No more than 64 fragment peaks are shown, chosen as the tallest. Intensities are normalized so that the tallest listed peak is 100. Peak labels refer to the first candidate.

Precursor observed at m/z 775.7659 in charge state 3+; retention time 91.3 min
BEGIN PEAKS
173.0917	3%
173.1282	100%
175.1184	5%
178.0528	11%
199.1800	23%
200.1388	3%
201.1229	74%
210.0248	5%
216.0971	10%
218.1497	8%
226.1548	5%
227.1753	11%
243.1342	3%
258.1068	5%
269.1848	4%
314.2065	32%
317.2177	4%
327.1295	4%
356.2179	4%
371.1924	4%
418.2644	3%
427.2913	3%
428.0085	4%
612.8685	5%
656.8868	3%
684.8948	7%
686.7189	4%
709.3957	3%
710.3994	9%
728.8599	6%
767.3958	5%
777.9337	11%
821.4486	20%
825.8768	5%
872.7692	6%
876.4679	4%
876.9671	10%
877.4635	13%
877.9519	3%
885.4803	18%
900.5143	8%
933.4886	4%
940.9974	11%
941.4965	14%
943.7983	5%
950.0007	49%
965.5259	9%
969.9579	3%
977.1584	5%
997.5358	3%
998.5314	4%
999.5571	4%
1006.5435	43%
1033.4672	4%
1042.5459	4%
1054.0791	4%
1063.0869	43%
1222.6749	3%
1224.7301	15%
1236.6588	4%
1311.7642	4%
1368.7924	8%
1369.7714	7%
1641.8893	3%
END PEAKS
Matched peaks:
a_2: 173.1282
b_2: 201.1229
y_18 2+: 950.0007
y_19 2+: 1006.5435
y_20 2+: 1063.0869
b_3: 314.2065
internal II-CO: 199.1800
y_16 2+: 821.4486
y_17 2+: 885.4803
y_12: 1224.7301
y_18-NH3 2+: 941.4965
y_17-NH3 2+ 13C: 877.4635
internal II: 227.1753
y_15 2+: 777.9337
y_18-H2O 2+: 940.9974
y_17-NH3 2+: 876.9671
internal QS: 216.0971
y_14: 1368.7924
y_2: 218.1497
y_9: 900.5143
y_14 2+: 684.8948
y_12 2+: 612.8685
internal EQ: 258.1068
internal PK: 226.1548
y_13: 1311.7642
y_20-H2O 2+: 1054.0791
y_3: 317.2177
b_16 2+: 876.4679
internal IEQ: 371.1924
internal IIE: 356.2179
b_4: 427.2913
y_19-H2O 2+: 997.5358
y_16: 1641.8893
y_4: 418.2644
y_2-H2O: 200.1388
internal IE: 243.1342
Candidate: TVIIEQSWGSPKVTKD[-18.0106]GVTVAK, 0.55 or TVIIEQSWGSPKVT[-18.0106]KDGVTVAK, 0.30

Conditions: Species listed for the study: Homo sapiens and Mus musculus. The proteins were cleaved with trypsin. These spectra were measured on Q Exactive.